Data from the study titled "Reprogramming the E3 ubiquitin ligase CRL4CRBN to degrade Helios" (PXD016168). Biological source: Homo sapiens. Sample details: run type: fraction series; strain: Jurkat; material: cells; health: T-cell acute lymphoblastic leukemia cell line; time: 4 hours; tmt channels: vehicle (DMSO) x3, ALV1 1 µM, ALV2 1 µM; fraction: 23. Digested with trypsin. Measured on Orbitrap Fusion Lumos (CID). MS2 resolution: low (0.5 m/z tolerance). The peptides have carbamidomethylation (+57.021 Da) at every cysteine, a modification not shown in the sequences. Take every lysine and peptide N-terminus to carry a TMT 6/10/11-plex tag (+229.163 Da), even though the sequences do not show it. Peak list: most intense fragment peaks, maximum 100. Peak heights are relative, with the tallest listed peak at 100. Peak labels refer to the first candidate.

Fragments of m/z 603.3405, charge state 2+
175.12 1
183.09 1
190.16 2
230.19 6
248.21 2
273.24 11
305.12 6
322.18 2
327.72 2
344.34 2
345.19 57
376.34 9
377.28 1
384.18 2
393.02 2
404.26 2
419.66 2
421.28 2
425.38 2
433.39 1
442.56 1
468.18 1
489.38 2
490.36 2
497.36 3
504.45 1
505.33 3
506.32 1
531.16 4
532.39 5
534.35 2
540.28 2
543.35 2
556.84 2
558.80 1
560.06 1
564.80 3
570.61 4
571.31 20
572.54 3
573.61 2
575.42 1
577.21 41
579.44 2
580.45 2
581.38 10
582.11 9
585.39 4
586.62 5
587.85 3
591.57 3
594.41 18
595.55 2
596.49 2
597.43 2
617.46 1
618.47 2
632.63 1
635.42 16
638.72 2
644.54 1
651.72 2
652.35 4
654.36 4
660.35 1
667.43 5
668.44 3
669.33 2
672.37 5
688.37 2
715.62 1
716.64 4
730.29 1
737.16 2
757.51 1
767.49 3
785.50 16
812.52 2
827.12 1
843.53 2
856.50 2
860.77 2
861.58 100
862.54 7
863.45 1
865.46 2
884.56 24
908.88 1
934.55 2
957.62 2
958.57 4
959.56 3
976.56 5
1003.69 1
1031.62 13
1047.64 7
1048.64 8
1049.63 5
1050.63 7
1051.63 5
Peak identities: y2-17 (305.12), b1 (345.19), y3-17 (404.26), b3 (571.31), precursor-18^2+ (594.41), y5 (635.42), b4-18 (654.36), b4 (672.37), b5-18 (767.49), b5 (785.50), y7 (861.58), y7 iso1 (862.54), b6 (884.56), b7 (1031.62)
Best hit: DPETLVFR
P(correct): 99%
Mods: only the fixed ones
Chemical formula: C52[13C]4H89N12[15N]O16
Calculated monoisotopic mass: 1204.6655 Da
Error: +0.8 ppm
Bond coverage: 6 of 7
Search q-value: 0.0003
Source protein: TATA box-binding protein-associated factor RNA polymerase I subunit C (TAF1C, Q15572)
Protein positions: 376-383
Protein's organism: Homo sapiens
Order not fixed by the main ion series: P2-E3